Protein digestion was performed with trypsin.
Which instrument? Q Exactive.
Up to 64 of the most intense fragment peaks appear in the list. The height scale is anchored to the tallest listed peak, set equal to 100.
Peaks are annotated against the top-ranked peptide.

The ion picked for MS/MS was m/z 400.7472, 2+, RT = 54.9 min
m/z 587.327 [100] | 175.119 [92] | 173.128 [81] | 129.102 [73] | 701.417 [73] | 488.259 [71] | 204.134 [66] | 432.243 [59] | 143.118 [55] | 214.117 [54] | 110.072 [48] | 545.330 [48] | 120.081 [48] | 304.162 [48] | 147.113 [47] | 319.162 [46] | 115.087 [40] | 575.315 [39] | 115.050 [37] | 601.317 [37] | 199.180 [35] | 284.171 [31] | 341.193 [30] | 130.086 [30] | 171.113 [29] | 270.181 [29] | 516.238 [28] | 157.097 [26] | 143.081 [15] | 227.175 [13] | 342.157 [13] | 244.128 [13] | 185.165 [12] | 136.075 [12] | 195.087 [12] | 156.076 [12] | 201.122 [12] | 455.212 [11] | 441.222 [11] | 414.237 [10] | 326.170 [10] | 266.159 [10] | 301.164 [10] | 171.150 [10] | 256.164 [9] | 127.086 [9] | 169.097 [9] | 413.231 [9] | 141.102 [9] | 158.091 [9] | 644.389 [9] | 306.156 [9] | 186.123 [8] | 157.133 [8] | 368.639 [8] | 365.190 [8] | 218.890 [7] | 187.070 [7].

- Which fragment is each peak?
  {"147.113": "y1 +K", "204.134": "y2 +G", "319.162": "y3 +D", "432.243": "y4 +L", "545.330": "y5 +I", "644.389": "y6 +V", "701.417": "y7 +G", "157.097": "b2 +VG", "256.164": "b3 +V", "130.086": "y1-NH3", "186.123": "y2-H2O", "414.237": "y4-H2O", "129.102": "a2", "270.181": "int GVI"}

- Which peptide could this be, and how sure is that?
  VGVILDGK 98%

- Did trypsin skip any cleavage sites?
  None present.

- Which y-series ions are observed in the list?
  y1, y2, y3, y4, y5, y6 and y7.

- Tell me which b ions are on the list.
  b2 and b3.

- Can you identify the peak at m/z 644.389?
  m/z 644.389 = y6; the last 6 residues (VILDGK), charge 1+.